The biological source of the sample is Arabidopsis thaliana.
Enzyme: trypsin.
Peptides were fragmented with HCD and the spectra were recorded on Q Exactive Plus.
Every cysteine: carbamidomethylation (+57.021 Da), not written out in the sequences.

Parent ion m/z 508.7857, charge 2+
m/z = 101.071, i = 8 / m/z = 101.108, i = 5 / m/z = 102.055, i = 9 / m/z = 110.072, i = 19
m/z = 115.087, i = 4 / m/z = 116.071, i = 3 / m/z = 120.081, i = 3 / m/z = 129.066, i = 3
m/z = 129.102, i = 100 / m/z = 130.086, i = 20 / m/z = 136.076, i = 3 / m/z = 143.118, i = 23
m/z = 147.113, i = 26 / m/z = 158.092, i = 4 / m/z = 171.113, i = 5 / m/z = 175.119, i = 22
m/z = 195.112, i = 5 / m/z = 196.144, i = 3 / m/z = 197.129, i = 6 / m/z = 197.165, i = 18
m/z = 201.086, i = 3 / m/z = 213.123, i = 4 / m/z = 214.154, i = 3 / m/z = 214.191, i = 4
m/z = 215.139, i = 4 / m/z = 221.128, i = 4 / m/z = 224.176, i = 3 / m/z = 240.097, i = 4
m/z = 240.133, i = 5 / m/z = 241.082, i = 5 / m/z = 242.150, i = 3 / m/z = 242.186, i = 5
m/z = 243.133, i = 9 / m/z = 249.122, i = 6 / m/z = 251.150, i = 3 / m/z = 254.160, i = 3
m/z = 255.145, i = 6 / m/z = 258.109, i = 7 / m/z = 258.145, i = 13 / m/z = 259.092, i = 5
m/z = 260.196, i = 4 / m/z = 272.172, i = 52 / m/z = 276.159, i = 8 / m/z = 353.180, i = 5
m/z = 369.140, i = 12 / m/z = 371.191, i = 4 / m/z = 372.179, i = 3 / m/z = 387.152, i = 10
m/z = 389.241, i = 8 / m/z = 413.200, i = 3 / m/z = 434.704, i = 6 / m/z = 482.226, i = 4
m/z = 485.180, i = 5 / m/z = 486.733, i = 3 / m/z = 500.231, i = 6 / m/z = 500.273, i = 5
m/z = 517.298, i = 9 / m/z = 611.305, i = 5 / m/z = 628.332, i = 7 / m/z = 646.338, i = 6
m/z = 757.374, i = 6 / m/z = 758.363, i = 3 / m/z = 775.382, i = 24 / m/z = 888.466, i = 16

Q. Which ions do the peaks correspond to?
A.
mz,ion
129.10,y1-H2O
147.11,y1
775.38,y6
130.09,y1-NH3
888.47,y7
258.15,y2-H2O
369.14,internal-EEQ-H2O
387.15,internal-EEQ
517.30,y4
102.06,immonium E
276.16,y2
389.24,y3
101.07,immonium Q
628.33,b5
757.37,y6-H2O
646.34,y5
242.19,b2
611.31,b5-NH3
500.27,b4
353.18,internal-EQL-H2O
101.11,a1
371.19,internal-EQL
214.19,a2
758.36,y6-NH3
372.18,internal-IEE
224.18,b2-H2O

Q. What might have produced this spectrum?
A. KIEEQLEK
Confidence: 90%